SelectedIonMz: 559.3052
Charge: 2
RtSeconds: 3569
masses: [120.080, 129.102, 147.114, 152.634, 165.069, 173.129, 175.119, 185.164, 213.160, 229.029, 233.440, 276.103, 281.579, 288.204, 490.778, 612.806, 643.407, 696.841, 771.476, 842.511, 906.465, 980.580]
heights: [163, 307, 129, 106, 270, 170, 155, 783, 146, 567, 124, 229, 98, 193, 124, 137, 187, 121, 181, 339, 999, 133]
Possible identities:
1. M(ox)QAQLLELR [99%]
Modified residues: oxidation on M1; Chemical formula: C47H84N14O15S; Theoretical neutral mass: 1116.5961 Da; Error: -0.3 ppm; Matched intensity: 19%; Protein: GRIP1-associated protein 1 (GRIPAP1, Q4V328); Location: 13-21; Protein's organism: Homo sapiens
Identified fragments: y1 (175.12); b2 (276.10); y2 (288.20); y6 (771.48); y7 (842.51)

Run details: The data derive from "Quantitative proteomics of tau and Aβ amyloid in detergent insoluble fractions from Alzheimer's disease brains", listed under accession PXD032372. Source species: Homo sapiens. Sample conditions: material: frontal cortex; clinical group: Alzheimer's disease. Enzyme: trypsin. Acquisition details: instrument Orbitrap Eclipse, fragmentation HCD.